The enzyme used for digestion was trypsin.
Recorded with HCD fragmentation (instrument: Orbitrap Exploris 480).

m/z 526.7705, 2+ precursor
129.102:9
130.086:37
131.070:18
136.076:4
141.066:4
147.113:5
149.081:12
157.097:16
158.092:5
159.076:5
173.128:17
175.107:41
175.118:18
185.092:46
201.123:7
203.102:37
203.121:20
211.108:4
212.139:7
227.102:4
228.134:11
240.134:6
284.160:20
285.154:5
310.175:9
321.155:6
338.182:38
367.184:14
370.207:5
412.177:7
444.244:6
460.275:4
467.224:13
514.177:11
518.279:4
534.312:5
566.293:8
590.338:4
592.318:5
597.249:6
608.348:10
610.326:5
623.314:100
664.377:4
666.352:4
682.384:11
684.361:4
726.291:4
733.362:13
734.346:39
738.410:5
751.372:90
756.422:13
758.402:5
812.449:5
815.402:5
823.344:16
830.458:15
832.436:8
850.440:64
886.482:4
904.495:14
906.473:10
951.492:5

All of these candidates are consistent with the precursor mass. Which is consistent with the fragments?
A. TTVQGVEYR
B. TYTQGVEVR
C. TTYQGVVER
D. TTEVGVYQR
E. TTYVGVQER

Candidate A. Matched fragment ions of the b and y series: 9 for A, 2 for B, 4 for C, 4 for D and 4 for E.

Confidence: very strong, 99%
Ions assigned: {"int. GV-CO": 129.10, "Y immonium": 136.08, "int. GV": 157.10, "y1-NH3": 158.09, "int. TV-CO": 173.13, "a2": 175.11, "y1": 175.12, "b2-H2O": 185.09, "int. TV": 201.12, "b2": 203.10, "int. VQ": 228.13, "b3-H2O": 284.16, "int. VQG": 285.15, "y2-NH3": 321.16, "y2": 338.18, "y6-H2O++": 367.18, "y3": 467.22, "y4": 566.29, "y5": 623.31, "y6-H2O": 733.36, "y6-NH3": 734.35, "y6": 751.37, "y7-H2O": 832.44, "y7": 850.44, "y8": 951.49}